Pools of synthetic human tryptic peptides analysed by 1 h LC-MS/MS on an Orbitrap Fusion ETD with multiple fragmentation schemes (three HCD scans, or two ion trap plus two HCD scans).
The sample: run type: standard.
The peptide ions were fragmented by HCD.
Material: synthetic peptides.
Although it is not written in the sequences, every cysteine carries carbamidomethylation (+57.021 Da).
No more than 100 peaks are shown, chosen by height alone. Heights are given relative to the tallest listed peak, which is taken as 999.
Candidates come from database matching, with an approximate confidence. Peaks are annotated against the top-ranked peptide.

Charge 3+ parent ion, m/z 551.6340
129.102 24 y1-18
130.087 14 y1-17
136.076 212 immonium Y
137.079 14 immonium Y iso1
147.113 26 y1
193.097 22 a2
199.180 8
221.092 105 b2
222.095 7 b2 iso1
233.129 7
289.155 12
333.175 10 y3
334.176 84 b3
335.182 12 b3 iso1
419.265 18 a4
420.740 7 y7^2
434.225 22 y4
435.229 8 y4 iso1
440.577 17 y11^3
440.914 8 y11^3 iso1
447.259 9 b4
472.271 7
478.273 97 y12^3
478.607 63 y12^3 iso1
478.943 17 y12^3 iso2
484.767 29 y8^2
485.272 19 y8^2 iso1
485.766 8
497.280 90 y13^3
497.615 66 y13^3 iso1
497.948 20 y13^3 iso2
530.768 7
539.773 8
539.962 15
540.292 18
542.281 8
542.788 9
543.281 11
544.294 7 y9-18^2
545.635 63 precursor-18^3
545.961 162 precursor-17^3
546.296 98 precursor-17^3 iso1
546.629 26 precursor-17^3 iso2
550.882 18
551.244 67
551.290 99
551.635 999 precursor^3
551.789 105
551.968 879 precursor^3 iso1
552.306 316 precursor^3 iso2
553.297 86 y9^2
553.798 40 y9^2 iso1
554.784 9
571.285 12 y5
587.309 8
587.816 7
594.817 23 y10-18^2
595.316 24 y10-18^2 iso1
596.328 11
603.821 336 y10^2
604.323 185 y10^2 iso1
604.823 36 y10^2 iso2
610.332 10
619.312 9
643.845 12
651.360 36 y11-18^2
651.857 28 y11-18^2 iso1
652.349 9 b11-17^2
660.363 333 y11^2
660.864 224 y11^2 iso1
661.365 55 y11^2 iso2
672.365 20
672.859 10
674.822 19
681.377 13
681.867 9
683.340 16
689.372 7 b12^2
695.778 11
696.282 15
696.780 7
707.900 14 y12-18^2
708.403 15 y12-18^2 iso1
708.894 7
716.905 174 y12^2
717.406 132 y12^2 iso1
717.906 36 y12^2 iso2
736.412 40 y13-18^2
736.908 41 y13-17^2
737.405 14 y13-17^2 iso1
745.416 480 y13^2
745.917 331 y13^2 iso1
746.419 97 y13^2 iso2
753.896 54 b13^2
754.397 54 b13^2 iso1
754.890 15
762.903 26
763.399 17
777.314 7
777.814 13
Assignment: YGLITHQRIHTGEK
Probability correct: 99%
Modifications: none; Formula: C73H117N23O21; Theoretical neutral mass: 1651.8794 Da; Precursor mass error: +0.4 ppm; Matched intensity: 91%; Cleavages seen: 12 of 13